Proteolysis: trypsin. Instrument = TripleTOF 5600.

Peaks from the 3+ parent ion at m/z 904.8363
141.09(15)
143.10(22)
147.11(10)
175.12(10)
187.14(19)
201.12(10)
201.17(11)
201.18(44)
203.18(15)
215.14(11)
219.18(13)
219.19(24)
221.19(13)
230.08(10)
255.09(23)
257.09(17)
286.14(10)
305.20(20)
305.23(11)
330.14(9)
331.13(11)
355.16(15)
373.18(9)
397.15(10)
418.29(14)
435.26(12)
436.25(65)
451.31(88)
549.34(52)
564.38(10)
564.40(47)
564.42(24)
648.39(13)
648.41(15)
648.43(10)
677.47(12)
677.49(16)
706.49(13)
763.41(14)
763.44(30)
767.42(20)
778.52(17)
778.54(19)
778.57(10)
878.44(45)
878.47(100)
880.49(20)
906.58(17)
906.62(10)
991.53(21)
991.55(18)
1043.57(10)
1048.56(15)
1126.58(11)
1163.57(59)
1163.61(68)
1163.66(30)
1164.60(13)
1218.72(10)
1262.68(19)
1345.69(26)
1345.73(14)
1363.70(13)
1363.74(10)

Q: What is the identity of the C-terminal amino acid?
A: K = lysine.

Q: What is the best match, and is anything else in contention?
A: (+304.21)-MLVDDIGDVTITNDGATILK(+304.21) (prob. 99%)

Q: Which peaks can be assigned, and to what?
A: 187.14 is internal TI-28; 201.12 is internal VT; 215.14 is internal TI; 230.08 is internal ND; 286.14 is internal DIG; 436.25 is b1; 451.31 is y1; 549.34 is b2; 564.40 is y2; 648.41 is b3; 677.49 is y3; 763.44 is b4; 778.54 is y4; 878.47 is b5; 906.58 is y6; 991.55 is b6; 1048.56 is b7; 1163.57 is b8; 1218.72 is y9-18; 1262.68 is b9; 1345.69 is b10-18; 1363.70 is b10